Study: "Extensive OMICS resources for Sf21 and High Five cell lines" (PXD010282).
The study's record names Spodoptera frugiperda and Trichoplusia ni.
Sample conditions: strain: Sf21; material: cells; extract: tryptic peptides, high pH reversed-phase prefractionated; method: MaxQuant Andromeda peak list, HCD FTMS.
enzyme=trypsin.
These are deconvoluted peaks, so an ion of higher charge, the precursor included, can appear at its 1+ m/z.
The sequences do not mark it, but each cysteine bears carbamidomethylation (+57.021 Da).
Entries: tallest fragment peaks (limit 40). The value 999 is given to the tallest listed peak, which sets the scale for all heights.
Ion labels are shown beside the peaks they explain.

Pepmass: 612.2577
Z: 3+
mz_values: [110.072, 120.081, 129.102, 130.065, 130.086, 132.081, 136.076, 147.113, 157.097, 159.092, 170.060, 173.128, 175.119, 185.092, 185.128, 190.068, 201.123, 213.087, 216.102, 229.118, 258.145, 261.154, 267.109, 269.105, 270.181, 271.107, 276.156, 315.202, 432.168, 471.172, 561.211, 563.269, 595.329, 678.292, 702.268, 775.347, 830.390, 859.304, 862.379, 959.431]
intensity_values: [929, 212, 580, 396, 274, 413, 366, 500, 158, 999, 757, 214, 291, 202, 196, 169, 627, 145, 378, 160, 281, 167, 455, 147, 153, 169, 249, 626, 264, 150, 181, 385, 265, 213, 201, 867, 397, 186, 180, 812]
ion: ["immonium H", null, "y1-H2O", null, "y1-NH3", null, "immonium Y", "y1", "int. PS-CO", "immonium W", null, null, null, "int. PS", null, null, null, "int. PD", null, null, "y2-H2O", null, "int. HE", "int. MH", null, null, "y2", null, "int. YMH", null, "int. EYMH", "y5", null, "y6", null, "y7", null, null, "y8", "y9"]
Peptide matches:
1. WEYMHEPSPDSAEEK - 0.99
PTMs: none
Chemical formula: C80H111N19O29S
Explained intensity: 57%
Bonds covered: 7 of 14
Precursor neutral mass: 1833.751 Da